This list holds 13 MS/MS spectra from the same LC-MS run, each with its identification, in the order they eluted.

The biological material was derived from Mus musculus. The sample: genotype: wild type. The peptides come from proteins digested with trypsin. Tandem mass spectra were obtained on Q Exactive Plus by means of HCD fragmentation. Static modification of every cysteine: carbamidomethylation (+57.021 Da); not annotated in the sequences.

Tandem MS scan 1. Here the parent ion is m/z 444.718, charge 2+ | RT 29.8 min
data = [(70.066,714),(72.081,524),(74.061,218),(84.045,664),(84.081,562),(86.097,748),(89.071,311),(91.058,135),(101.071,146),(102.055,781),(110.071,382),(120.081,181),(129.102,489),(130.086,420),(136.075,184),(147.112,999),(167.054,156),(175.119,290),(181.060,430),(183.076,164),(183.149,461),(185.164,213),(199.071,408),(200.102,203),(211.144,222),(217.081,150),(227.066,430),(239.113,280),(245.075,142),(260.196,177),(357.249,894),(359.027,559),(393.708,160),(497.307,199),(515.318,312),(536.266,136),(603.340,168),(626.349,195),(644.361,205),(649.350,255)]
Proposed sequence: EDEGTPIK [high]
Elemental formula: C37H61N9O16; Backbone bonds with an ion: 5 of 7; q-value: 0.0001
Peak annotations:
| m/z | ion |
|---|---|
| 70.066 | immonium P |
| 74.061 | immonium T |
| 84.045 | immonium E-H2O |
| 84.081 | immonium K-NH3 |
| 86.097 | immonium L/I |
| 102.055 | a1+ |
| 129.102 | y1-H2O+ |
| 130.086 | y1-NH3+ |
| 147.112 | y1+ |
| 183.149 | internal-PI-CO |
| 211.144 | internal-PI |
| 217.081 | a2+ |
| 227.066 | b2-H2O+ |
| 245.075 | b2+ |
| 260.196 | y2+ |
| 357.249 | y3+ |
| 497.307 | y5-H2O+ |
| 515.318 | y5+ |
| 626.349 | y6-H2O+ |
| 644.361 | y6+ |

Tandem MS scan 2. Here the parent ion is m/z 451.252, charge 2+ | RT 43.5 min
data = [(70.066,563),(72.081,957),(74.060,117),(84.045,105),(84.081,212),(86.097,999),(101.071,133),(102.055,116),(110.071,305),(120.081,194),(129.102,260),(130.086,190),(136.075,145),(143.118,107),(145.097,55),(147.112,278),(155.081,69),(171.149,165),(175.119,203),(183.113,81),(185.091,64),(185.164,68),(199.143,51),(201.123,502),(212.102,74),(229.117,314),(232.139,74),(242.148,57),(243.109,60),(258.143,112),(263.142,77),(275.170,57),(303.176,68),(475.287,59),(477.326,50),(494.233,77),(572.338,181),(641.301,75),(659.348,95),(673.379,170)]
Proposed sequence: VETPSLQK [high]
Elemental formula: C39H68N10O14; Backbone bonds with an ion: 5 of 7; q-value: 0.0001
Peak annotations:
| m/z | ion |
|---|---|
| 70.066 | immonium P |
| 72.081 | immonium V |
| 74.060 | immonium T |
| 84.045 | immonium E-H2O |
| 84.081 | immonium K-NH3 |
| 86.097 | immonium L/I |
| 101.071 | immonium Q |
| 102.055 | immonium E |
| 129.102 | y1-H2O+ |
| 130.086 | y1-NH3+ |
| 147.112 | y1+ |
| 185.091 | internal-PS |
| 201.123 | a2+ |
| 229.117 | b2+ |
| 242.148 | internal-LQ |
| 258.143 | y2-NH3+ |
| 275.170 | y2+ |
| 475.287 | y4+ |
| 572.338 | y5+ |
| 673.379 | y6+ |

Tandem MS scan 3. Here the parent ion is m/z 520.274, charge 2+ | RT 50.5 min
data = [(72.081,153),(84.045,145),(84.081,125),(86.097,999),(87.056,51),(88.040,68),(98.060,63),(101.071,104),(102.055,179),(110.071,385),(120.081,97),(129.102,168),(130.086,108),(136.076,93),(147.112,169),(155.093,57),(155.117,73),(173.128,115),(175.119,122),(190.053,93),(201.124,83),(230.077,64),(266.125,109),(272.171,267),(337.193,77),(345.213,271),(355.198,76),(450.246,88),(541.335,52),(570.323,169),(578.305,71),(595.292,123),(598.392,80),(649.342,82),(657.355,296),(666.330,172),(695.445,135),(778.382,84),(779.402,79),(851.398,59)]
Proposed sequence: (pyro)-QASISGPAPTK [fairly high]; DNDPPIAVAK [very low]
The evidence is split between these peptides.
Elemental formula: C45H74N12O16; Backbone bonds with an ion: 4 of 10; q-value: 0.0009
Peak annotations, assuming the first:
| m/z | ion |
|---|---|
| 84.045 | a1+ |
| 84.081 | immonium K-NH3 |
| 86.097 | immonium L/I |
| 101.071 | immonium Q |
| 129.102 | y1-H2O+ |
| 130.086 | y1-NH3+ |
| 147.112 | y1+ |
| 345.213 | y3+ |
| 355.198 | internal-ISGP |
| 570.323 | y6+ |
| 657.355 | y7+ |
Another precursor seems to contribute: HQALQAEIAGHEPR, charge 3, m/z 519.60; its peaks: y1+ 175.119, b2+ 266.125, y2+ 272.171, b4+ 450.246, b5+ 578.305, y5+ 595.292, b6+ 649.342, y6+ 666.330, b7+ 778.382

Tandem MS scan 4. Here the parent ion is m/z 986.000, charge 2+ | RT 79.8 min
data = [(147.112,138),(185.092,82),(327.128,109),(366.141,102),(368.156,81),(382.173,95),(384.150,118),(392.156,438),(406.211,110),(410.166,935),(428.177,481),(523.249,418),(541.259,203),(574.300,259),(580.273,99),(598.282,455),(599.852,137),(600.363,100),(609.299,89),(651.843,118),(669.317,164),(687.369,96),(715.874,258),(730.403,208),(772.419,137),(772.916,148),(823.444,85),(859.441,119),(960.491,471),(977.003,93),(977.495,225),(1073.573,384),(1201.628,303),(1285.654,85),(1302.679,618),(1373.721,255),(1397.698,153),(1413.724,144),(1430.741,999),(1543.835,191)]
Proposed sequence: (pyro)-QNTTLGATQLTERPACVK [high]
Elemental formula: C82H139N25O29S; Backbone bonds with an ion: 13 of 17; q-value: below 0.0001
Peak annotations:
| m/z | ion |
|---|---|
| 147.112 | y1+ |
| 327.128 | b3+ |
| 406.211 | y3+ |
| 410.166 | b4-H2O+ |
| 428.177 | b4+ |
| 523.249 | b5-H2O+ |
| 541.259 | b5+ |
| 574.300 | y5+ |
| 580.273 | b6-H2O+ |
| 598.282 | b6+ |
| 651.843 | y11++ |
| 669.317 | b7+ |
| 687.369 | y12++ |
| 715.874 | y13++ |
| 730.403 | y6+ |
| 772.419 | y14++ |
| 772.916 | y14++ isotope |
| 859.441 | y7+ |
| 960.491 | y8+ |
| 977.003 | p-H2O++ |
| 977.495 | p-NH3++ |
| 1073.573 | y9+ |
| 1201.628 | y10+ |
| 1285.654 | y11-NH3+ |
| 1302.679 | y11+ |
| 1373.721 | y12+ |
| 1397.698 | b13+ |
| 1413.724 | y13-NH3+ |
| 1430.741 | y13+ |
| 1543.835 | y14+ |

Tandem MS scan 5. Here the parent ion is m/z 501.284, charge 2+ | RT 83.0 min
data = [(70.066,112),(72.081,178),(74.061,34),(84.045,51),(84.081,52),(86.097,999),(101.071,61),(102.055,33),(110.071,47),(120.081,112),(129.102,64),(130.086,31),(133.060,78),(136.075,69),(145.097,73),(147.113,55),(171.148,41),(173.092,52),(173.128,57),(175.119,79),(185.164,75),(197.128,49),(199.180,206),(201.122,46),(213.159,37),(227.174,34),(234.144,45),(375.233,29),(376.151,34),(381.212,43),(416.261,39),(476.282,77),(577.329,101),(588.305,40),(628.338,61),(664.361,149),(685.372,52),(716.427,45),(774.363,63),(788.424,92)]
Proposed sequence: (pyro)-QILSTTTVR [high]
Elemental formula: C43H76N12O15; Backbone bonds with an ion: 5 of 8; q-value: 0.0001
Peak annotations:
| m/z | ion |
|---|---|
| 72.081 | immonium V |
| 74.061 | immonium T |
| 84.045 | a1+ |
| 86.097 | immonium L/I |
| 101.071 | immonium Q |
| 173.128 | internal-LS-CO |
| 175.119 | y1+ |
| 197.128 | a2+ |
| 199.180 | internal-IL-CO |
| 201.122 | internal-LS |
| 227.174 | internal-IL |
| 375.233 | y3+ |
| 476.282 | y4+ |
| 577.329 | y5+ |
| 664.361 | y6+ |

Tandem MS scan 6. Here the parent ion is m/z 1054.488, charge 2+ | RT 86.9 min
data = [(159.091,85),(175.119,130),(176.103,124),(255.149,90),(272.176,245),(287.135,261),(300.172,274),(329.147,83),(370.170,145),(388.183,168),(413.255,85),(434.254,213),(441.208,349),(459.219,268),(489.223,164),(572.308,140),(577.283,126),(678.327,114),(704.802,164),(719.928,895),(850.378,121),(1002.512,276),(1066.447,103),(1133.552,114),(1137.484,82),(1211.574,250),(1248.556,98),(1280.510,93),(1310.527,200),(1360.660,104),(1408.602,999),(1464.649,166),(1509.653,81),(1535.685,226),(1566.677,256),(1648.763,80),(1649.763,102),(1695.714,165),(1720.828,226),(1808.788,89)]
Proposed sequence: WLLEGTPSSASEGDEDMRK [high]
Elemental formula: C88H138N24O34S; Backbone bonds with an ion: 10 of 18; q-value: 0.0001
Peak annotations:
| m/z | ion |
|---|---|
| 159.091 | immonium W |
| 272.176 | a2+ |
| 300.172 | b2+ |
| 413.255 | b3+ |
| 434.254 | y3+ |
| 678.327 | y5+ |
| 704.802 | y13++ |
| 850.378 | y7+ |
| 1066.447 | y9+ |
| 1137.484 | y10+ |
| 1408.602 | y13+ |
| 1509.653 | y14+ |
| 1566.677 | y15+ |
| 1695.714 | y16+ |
| 1808.788 | y17+ |

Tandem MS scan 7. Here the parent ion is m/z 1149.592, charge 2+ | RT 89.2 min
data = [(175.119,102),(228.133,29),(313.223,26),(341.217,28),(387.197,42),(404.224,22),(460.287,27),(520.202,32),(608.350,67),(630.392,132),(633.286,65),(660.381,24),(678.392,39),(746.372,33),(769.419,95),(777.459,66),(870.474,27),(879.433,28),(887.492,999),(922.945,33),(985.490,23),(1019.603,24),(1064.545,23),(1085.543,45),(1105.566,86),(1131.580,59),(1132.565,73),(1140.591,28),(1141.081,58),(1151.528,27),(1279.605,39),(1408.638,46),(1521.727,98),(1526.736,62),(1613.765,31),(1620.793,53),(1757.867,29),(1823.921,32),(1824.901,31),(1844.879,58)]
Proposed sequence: AVGLISHVLEQNQEGDAAYRK [high]
Elemental formula: C99H160N30O33; Backbone bonds with an ion: 11 of 20; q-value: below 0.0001
Peak annotations:
| m/z | ion |
|---|---|
| 228.133 | b3+ |
| 313.223 | a4+ |
| 341.217 | b4+ |
| 608.350 | y5+ |
| 660.381 | b7-H2O+ |
| 678.392 | b7+ |
| 777.459 | b8+ |
| 879.433 | y15++ |
| 922.945 | y16++ |
| 1064.545 | y19++ |
| 1105.566 | y20-NH3++ |
| 1140.591 | p-H2O++ |
| 1141.081 | p-NH3++ |
| 1151.528 | y10+ |
| 1279.605 | y11+ |
| 1408.638 | y12+ |
| 1521.727 | y13+ |
| 1620.793 | y14+ |
| 1757.867 | y15+ |
| 1844.879 | y16+ |

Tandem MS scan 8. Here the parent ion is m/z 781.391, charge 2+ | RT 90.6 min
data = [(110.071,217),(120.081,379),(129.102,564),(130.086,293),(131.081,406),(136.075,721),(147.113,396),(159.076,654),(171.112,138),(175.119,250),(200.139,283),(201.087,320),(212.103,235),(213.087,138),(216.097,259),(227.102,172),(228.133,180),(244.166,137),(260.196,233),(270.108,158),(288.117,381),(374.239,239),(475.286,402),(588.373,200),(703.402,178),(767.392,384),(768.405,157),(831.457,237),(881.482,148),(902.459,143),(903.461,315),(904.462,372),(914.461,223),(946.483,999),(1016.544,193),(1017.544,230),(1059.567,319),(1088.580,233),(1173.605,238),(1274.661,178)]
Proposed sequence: SAETNIDQDITNLK [high]
Elemental formula: C64H108N18O27; Backbone bonds with an ion: 12 of 13; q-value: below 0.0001
Peak annotations:
| m/z | ion |
|---|---|
| 129.102 | y1-H2O+ |
| 130.086 | y1-NH3+ |
| 131.081 | a2+ |
| 147.113 | y1+ |
| 159.076 | b2+ |
| 200.139 | internal-NI-CO |
| 201.087 | internal-AE |
| 216.097 | internal-TN |
| 228.133 | internal-NI |
| 260.196 | y2+ |
| 270.108 | b3-H2O+ |
| 288.117 | b3+ |
| 374.239 | y3+ |
| 475.286 | y4+ |
| 588.373 | y5+ |
| 703.402 | y6+ |
| 831.457 | y7+ |
| 946.483 | y8+ |
| 1059.567 | y9+ |
| 1173.605 | y10+ |
| 1274.661 | y11+ |

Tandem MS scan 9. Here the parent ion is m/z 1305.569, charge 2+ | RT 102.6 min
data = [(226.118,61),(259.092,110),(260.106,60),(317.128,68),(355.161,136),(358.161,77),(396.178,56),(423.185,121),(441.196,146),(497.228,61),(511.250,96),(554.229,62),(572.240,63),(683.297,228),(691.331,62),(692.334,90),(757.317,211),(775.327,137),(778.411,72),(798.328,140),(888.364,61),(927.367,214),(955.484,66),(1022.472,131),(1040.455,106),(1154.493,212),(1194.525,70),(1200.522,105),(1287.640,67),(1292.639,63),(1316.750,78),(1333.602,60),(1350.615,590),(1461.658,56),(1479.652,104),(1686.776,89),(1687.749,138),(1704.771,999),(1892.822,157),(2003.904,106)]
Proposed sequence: EEVTMQGMPQEPVNIEDGDNYSK [high]
Elemental formula: C108H168N28O43S2; Backbone bonds with an ion: 13 of 22; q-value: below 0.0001
Peak annotations:
| m/z | ion |
|---|---|
| 226.118 | internal-PQ |
| 259.092 | b2+ |
| 260.106 | internal-MQ |
| 317.128 | internal-MQG |
| 355.161 | internal-PQE |
| 358.161 | b3+ |
| 441.196 | b4-H2O+ |
| 511.250 | y4+ |
| 572.240 | b5-H2O+ |
| 683.297 | y6+ |
| 757.317 | b7-H2O+ |
| 775.327 | b7+ |
| 798.328 | y7+ |
| 888.364 | b8-H2O+ |
| 927.367 | y8+ |
| 1040.455 | y9+ |
| 1154.493 | y10+ |
| 1350.615 | y12+ |
| 1461.658 | y13-H2O+ |
| 1479.652 | y13+ |
| 1687.749 | y15-NH3+ |
| 1704.771 | y15+ |
| 1892.822 | y17+ |

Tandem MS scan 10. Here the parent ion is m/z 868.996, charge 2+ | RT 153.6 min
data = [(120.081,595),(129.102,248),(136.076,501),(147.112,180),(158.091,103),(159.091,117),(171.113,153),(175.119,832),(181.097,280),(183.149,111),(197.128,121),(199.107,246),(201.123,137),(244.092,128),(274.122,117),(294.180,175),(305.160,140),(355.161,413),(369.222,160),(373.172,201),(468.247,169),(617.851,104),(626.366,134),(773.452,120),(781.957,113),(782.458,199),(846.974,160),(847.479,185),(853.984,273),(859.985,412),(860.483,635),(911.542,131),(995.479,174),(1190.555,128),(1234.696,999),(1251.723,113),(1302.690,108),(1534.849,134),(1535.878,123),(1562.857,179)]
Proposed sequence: SSPTIPSRLYSLLFR [fairly high]
Elemental formula: C80H129N21O22; Backbone bonds with an ion: 5 of 14; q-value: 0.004
Peak annotations:
| m/z | ion |
|---|---|
| 120.081 | immonium F |
| 136.076 | immonium Y |
| 158.091 | y1-NH3+ |
| 171.113 | internal-PT-CO |
| 175.119 | y1+ |
| 181.097 | internal-PT-H2O |
| 199.107 | internal-PT |
| 201.123 | internal-SL |
| 305.160 | y2-NH3+ |
| 355.161 | b4-H2O+ |
| 373.172 | b4+ |
| 468.247 | b5-H2O+ |
| 617.851 | y10-NH3++ |
| 626.366 | y10++ |
| 781.957 | y13++ |
| 782.458 | y13++ isotope |
| 859.985 | p-H2O++ |
| 860.483 | p-H2O++ isotope |
| 911.542 | y7+ |
| 1234.696 | y10-NH3+ |
| 1251.723 | y10+ |
| 1562.857 | b14+ |

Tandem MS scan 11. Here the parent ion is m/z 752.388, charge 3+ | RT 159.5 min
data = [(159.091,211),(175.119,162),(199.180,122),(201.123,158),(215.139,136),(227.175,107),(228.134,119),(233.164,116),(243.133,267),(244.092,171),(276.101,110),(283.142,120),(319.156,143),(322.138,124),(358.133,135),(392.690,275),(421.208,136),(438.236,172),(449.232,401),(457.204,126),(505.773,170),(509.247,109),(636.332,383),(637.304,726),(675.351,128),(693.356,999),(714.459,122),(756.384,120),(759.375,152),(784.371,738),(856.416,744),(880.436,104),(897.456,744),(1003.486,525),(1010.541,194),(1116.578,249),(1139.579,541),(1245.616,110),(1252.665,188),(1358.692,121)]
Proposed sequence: HLSGNQFILELFYGPTGSFK [high]
Elemental formula: C107H155N25O29; Backbone bonds with an ion: 11 of 19; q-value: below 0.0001
Peak annotations:
| m/z | ion |
|---|---|
| 199.180 | internal-IL-CO |
| 201.123 | internal-LS |
| 215.139 | internal-LE-CO |
| 227.175 | internal-IL |
| 243.133 | internal-LE |
| 319.156 | b6++ |
| 392.690 | b7++ |
| 421.208 | y4-NH3+ |
| 438.236 | y4+ |
| 449.232 | b8++ |
| 505.773 | b9++ |
| 509.247 | b5+ |
| 636.332 | y6+ |
| 637.304 | b6+ |
| 675.351 | y7-H2O+ |
| 693.356 | y7+ |
| 784.371 | b7+ |
| 856.416 | y8+ |
| 880.436 | b8-NH3+ |
| 897.456 | b8+ |
| 1003.486 | y9+ |
| 1010.541 | b9+ |
| 1116.578 | y10+ |
| 1139.579 | b10+ |
| 1245.616 | y11+ |
| 1252.665 | b11+ |
| 1358.692 | y12+ |

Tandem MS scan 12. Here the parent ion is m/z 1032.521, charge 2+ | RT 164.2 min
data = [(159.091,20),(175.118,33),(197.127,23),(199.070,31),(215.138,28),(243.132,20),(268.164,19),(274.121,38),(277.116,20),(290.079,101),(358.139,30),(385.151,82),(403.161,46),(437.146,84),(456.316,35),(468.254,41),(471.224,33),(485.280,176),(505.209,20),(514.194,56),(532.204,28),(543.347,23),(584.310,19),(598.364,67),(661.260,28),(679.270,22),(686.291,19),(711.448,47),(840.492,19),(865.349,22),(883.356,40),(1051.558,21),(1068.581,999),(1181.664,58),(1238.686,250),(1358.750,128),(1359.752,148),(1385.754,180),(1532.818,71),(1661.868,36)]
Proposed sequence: ELCEFFGIPMEILPNVR [high]
Elemental formula: C94H146N22O26S2; Backbone bonds with an ion: 12 of 16; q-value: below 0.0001
Peak annotations:
| m/z | ion |
|---|---|
| 175.118 | y1+ |
| 215.138 | a2+ |
| 243.132 | b2+ |
| 268.164 | internal-GIP |
| 274.121 | internal-LC |
| 277.116 | internal-EF |
| 290.079 | internal-CE |
| 358.139 | internal-PME |
| 385.151 | b3-H2O+ |
| 403.161 | b3+ |
| 437.146 | internal-CEF |
| 468.254 | y4-NH3+ |
| 471.224 | internal-IPME |
| 485.280 | y4+ |
| 514.194 | b4-H2O+ |
| 532.204 | b4+ |
| 584.310 | internal-PMEIL |
| 598.364 | y5+ |
| 661.260 | b5-H2O+ |
| 679.270 | b5+ |
| 711.448 | y6+ |
| 840.492 | y7+ |
| 865.349 | b7-H2O+ |
| 883.356 | b7+ |
| 1051.558 | y9-NH3+ |
| 1068.581 | y9+ |
| 1181.664 | y10+ |
| 1238.686 | y11+ |
| 1385.754 | y12+ |
| 1532.818 | y13+ |
| 1661.868 | y14+ |

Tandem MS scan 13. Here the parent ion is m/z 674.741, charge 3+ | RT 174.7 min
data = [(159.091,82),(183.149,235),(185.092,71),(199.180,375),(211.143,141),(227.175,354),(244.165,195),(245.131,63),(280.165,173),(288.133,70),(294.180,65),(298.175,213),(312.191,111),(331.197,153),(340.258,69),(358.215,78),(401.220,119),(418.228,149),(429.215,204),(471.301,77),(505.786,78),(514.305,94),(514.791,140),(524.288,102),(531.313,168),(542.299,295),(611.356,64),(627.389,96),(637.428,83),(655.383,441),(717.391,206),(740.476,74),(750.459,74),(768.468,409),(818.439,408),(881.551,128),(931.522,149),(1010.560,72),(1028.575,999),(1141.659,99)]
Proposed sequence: IILPSLMLLPLTWLSSPK [high]
Elemental formula: C98H164N20O23S; Backbone bonds with an ion: 13 of 17; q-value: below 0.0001
Peak annotations:
| m/z | ion |
|---|---|
| 159.091 | immonium W |
| 183.149 | internal-LP-CO |
| 185.092 | internal-PS |
| 199.180 | a2+ |
| 211.143 | internal-LP |
| 227.175 | b2+ |
| 244.165 | y2+ |
| 245.131 | internal-LM |
| 280.165 | internal-LPS-H2O |
| 288.133 | internal-TW |
| 294.180 | internal-PLT-H2O |
| 298.175 | internal-LPS |
| 312.191 | internal-PLT |
| 331.197 | y3+ |
| 340.258 | b3+ |
| 358.215 | internal-LML |
| 401.220 | internal-LTW |
| 418.228 | y4+ |
| 429.215 | internal-PSLM |
| 471.301 | internal-LMLL |
| 505.786 | y9-H2O++ |
| 514.305 | internal-LTWL |
| 514.791 | y9++ |
| 531.313 | y5+ |
| 542.299 | internal-PSLML |
| 611.356 | internal-PLTWL |
| 637.428 | b6+ |
| 655.383 | internal-PSLMLL |
| 717.391 | y6+ |
| 740.476 | a7+ |
| 750.459 | b7-H2O+ |
| 768.468 | b7+ |
| 818.439 | y7+ |
| 881.551 | b8+ |
| 931.522 | y8+ |
| 1010.560 | y9-H2O+ |
| 1028.575 | y9+ |
| 1141.659 | y10+ |